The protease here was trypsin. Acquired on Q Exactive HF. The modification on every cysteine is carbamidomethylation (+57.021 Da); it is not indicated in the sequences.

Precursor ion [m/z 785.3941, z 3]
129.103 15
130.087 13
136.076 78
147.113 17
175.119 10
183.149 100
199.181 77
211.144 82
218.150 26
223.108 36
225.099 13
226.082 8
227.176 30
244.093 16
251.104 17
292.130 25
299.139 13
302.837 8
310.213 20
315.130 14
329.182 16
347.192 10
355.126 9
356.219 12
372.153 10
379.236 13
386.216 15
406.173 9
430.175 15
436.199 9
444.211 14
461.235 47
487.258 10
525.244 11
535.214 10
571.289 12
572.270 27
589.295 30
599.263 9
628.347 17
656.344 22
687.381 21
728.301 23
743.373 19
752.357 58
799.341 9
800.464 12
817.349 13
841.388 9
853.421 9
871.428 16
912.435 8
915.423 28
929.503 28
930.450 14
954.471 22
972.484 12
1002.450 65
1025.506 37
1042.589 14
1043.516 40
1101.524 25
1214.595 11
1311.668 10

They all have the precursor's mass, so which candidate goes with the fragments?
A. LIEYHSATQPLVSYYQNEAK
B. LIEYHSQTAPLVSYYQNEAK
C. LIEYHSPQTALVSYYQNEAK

Best fit: B
b and y ion matches: 16 for A, 18 for B and 14 for C.

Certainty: 99%
Ions assigned:
ion	m/z
y1	147.113
y2	218.150
y3	347.192
y4	461.235
y5	589.295
y6	752.357
y7	915.423
y8	1002.450
y9	1101.524
y10	1214.595
y11	1311.668
b2	227.176
b3	356.219
b5	656.344
b6	743.373
b7	871.428
b8	972.484
b9	1043.516
y1-H2O	129.103
y1-NH3	130.087
y3-H2O	329.182
y4-NH3	444.211
y5-H2O	571.289
y5-NH3	572.270
b7-H2O	853.421
b8-H2O	954.471
b9-H2O	1025.506
a2	199.181
a5	628.347
internal PL-CO	183.149
internal PL	211.144
internal SY-CO	223.108
internal HS	225.099
internal NE-H2O	226.082
internal NE	244.093
internal SY	251.104
internal YQ	292.130
internal PLV	310.213
internal NEA	315.130
internal QNE	372.153
internal YQN	406.173
internal EYH	430.175
internal YQNE	535.214
immonium Y	136.076
Probably co-isolated: LNDNAIEISITPNR, charge 2, m/z 785.41; its peaks: y1 175.119, y3 386.216, y6 687.381, y7 800.464, y8 929.503, y9 1042.589